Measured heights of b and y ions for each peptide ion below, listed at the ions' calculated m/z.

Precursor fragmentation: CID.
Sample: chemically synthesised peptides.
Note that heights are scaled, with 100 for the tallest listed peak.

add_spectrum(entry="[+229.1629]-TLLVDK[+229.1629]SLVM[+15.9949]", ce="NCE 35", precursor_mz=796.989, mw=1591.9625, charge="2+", mz=[331.218, 444.302, 469.265, 557.386, 564.873, 608.389, 631.883, 656.454, 664.931, 714.466, 771.481, 822.496, 937.523, 1036.591, 1128.739, 1149.675], intensity=[3, 6, 3, 10, 9, 12, 1, 15, 14, 100, 23, 13, 4, 3, 1, 2], label=["b1", "b2", "y6^2+", "b3", "b6^2+", "b7^2+", "y9^2+", "b4", "b8^2+", "b9^2+", "b5", "y5", "y6", "y7", "b6", "y8"])

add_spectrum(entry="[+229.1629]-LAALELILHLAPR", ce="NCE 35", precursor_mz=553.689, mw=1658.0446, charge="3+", mz=[175.119, 272.172, 297.180, 343.254, 353.722, 410.264, 414.291, 456.293, 466.806, 485.328, 531.327, 587.869, 593.352, 598.413, 602.387, 658.929, 694.447, 706.436, 727.455, 819.520, 840.539, 932.604, 953.623, 1066.707], intensity=[4, 11, 33, 36, 25, 7, 2, 64, 29, 7, 7, 2, 100, 6, 47, 43, 27, 49, 70, 12, 61, 5, 37, 22], label=["y1", "y2", "y5^2+", "b1", "y6^2+", "y7^2+", "b2", "y4", "y8^2+", "b3", "y9^2+", "y10^2+", "y5", "b4", "b9^2+", "b10^2+", "b11^2+", "y6", "b5", "y7", "b6", "y8", "b7", "b8"])

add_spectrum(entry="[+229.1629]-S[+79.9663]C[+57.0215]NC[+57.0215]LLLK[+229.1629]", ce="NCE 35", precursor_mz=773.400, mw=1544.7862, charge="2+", mz=[376.276, 397.169, 489.360, 602.444, 671.242, 715.528, 831.273, 875.559, 944.357, 989.602, 1057.441, 1149.632, 1170.525], intensity=[100, 3, 12, 8, 3, 39, 2, 4, 4, 3, 6, 8, 7], label=["y1", "b1", "y2", "y3", "b3", "y4", "b4", "y5", "b5", "y6", "b6", "y7", "b7"])

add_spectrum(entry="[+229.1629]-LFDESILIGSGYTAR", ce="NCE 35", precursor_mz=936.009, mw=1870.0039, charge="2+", mz=[343.254, 490.323, 510.267, 567.289, 605.350, 654.321, 711.342, 734.392, 821.424, 824.426, 1047.592, 1050.594, 1137.626, 1160.676, 1217.698, 1266.669, 1304.730, 1361.751, 1381.696, 1524.815, 1528.764, 1625.862, 1696.900], intensity=[16, 12, 2, 4, 100, 5, 37, 22, 39, 23, 36, 10, 29, 28, 6, 86, 3, 2, 15, 3, 24, 2, 4], label=["b1", "b2", "y4", "y5", "b3", "y6", "y7", "b4", "b5", "y8", "b7", "y10", "y11", "b8", "b9", "y12", "b10", "b11", "y13", "b12", "y14", "b13", "b14"])

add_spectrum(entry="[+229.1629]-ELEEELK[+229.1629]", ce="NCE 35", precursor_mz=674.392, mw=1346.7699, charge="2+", mz=[359.213, 376.276, 472.297, 489.360, 495.289, 601.339, 618.402, 730.382, 747.445, 859.425, 876.488, 972.509, 989.572], intensity=[86, 79, 45, 88, 2, 96, 66, 64, 80, 100, 62, 42, 70], label=["b1", "y1", "b2", "y2", "y6^2+", "b3", "y3", "b4", "y4", "b5", "y5", "b6", "y6"])

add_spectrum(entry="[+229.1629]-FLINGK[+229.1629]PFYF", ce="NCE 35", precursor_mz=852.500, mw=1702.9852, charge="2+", mz=[329.150, 377.239, 490.323, 494.279, 566.368, 573.271, 603.407, 607.842, 614.895, 688.429, 717.450, 769.960, 774.471, 930.529, 987.550, 1101.593, 1131.729, 1214.677, 1327.761, 1375.850], intensity=[5, 14, 19, 2, 19, 5, 13, 4, 2, 31, 10, 100, 7, 3, 9, 16, 12, 9, 7, 8], label=["y2", "b1", "b2", "y6^2+", "b6^2+", "y4", "b3", "y8^2+", "b7^2+", "b8^2+", "b4", "b9^2+", "b5", "y5", "y6", "y7", "b6", "y8", "y9", "b8"])

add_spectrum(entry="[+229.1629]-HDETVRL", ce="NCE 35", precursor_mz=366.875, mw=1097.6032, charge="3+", mz=[132.102, 184.118, 241.632, 244.663, 288.203, 306.153, 309.184, 356.677, 387.271, 482.256, 484.262, 488.319, 611.299, 617.362, 732.389], intensity=[5, 15, 54, 12, 11, 100, 3, 23, 32, 18, 46, 95, 5, 18, 5], label=["y1", "b1^2+", "b2^2+", "y4^2+", "y2", "b3^2+", "y5^2+", "b4^2+", "y3", "b2", "b6^2+", "y4", "b3", "y5", "y6"])

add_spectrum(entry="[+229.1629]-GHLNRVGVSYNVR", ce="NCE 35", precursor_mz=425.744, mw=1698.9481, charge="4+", mz=[175.119, 212.629, 269.171, 269.831, 274.187, 276.150, 287.192, 319.666, 321.861, 326.192, 350.533, 354.884, 369.201, 383.895, 388.230, 397.711, 404.243, 438.249, 447.246, 453.777, 471.928, 476.263, 482.288, 509.286, 525.296, 531.822, 537.335, 551.294, 575.338, 582.318, 638.326, 656.870, 713.891, 794.416], intensity=[19, 23, 7, 9, 25, 7, 12, 10, 32, 19, 4, 30, 9, 70, 97, 30, 39, 12, 6, 13, 10, 26, 45, 20, 19, 100, 9, 52, 72, 94, 70, 19, 7, 1], label=["y1", "b2^2+", "b3^2+", "b5^3+", "y2", "y4^2+", "b1", "y5^2+", "b7^3+", "b4^2+", "y9^3+", "b8^3+", "y6^2+", "b9^3+", "y3", "y7^2+", "b5^2+", "b10^3+", "y8^2+", "b6^2+", "y12^3+", "b11^3+", "b7^2+", "b12^3+", "y9^2+", "b8^2+", "b3", "y4", "b9^2+", "y10^2+", "y5", "b10^2+", "b11^2+", "y7"])

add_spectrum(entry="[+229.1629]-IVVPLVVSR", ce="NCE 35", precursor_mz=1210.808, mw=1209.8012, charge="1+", mz=[343.254, 442.323, 460.288, 541.391, 638.444, 670.425, 751.528, 769.493, 850.596, 868.561, 949.665, 1036.697], intensity=[6, 51, 2, 100, 5, 19, 40, 10, 53, 7, 48, 38], label=["b1", "b2", "y4", "b3", "b4", "y6", "b5", "y7", "b6", "y8", "b7", "b8"])

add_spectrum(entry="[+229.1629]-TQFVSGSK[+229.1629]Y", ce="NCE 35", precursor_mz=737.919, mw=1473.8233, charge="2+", mz=[331.218, 385.716, 459.276, 508.784, 539.339, 572.814, 606.345, 626.371, 647.382, 683.393, 705.413, 770.425, 792.445, 849.467, 869.493, 936.499, 1016.561, 1144.620], intensity=[23, 1, 36, 6, 29, 19, 71, 16, 79, 51, 81, 100, 26, 7, 47, 14, 57, 35], label=["b1", "y5^2+", "b2", "y7^2+", "y2", "y8^2+", "b3", "y3", "b8^2+", "y4", "b4", "y5", "b5", "b6", "y6", "b7", "y7", "y8"])